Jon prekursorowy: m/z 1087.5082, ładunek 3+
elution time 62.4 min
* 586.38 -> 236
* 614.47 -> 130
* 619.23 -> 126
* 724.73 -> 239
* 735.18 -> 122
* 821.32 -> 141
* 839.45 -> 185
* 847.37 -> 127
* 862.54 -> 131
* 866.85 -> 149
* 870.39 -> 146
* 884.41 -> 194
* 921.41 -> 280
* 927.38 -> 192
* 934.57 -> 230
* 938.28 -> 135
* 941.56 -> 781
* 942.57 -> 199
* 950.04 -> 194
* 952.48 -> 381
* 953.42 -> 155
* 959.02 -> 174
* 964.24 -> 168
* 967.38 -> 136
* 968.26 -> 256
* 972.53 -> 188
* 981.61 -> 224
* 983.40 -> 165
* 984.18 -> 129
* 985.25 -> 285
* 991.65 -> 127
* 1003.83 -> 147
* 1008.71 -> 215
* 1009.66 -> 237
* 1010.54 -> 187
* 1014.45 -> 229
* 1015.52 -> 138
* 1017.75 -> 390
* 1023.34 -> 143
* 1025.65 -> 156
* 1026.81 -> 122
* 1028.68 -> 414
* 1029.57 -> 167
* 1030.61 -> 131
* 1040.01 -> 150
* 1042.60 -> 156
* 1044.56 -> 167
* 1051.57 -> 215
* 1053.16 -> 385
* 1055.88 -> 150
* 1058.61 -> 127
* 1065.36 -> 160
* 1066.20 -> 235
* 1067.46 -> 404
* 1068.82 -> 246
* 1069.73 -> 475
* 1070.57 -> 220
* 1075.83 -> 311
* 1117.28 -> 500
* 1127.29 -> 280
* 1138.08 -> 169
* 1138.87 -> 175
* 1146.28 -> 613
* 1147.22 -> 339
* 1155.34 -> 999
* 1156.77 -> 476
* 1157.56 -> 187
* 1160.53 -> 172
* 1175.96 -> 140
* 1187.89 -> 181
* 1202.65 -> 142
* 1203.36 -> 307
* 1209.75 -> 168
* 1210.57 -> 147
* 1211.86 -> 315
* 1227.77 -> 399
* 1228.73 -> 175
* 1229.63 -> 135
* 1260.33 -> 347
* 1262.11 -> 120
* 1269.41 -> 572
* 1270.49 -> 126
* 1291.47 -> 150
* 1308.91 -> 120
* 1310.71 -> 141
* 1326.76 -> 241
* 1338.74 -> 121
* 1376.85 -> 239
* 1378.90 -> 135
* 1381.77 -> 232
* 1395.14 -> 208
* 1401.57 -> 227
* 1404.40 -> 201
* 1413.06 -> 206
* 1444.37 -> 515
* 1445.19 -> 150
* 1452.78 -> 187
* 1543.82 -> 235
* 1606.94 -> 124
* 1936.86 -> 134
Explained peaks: 1155.34: y24(2+) | 941.56: y8 | 1146.28: y24-H2O(2+) | 1269.41: y26(2+) | 1444.37: b29(2+) | 1117.28: b23(2+) | 1156.77: y11 | 1028.68: y9 | 1227.77: y12 | 1017.75: b20(2+) | 1053.16: b21(2+) | 952.48: b8 | 1260.33: y26-H2O(2+) | 1211.86: y25(2+) | 985.25: y20(2+) | 968.26: b19(2+) | 1326.76: y13 | 586.38: y5 | 1543.82: b31(2+) | 1008.71: b20-H2O(2+) | 1413.06: y28(2+) | 942.57: y8 isotope | 839.45: b7 | 1228.73: y12 isotope | 959.02: b19-H2O(2+) | 1160.53: b24(2+) | 1029.57: y9 isotope | 953.42: b8 isotope | 614.47: y12(2+)
Top candidate: SADYC[Propionamide]IDLGPEGGDQGGEVVAAGSPEELVAQR, probability 90%
Elemental formula: C136H214N38O53S | Intensity explained: 44% | Bonds covered: 13 of 31 | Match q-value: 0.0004 | Neutral mass: 3259.503 Da

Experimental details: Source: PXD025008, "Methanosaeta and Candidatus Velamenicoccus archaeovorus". The digestion used trypsin. MS instrument: LTQ Orbitrap Velos | fragmentation: CID. Fragment masses are of low resolution, good to about 0.5 m/z.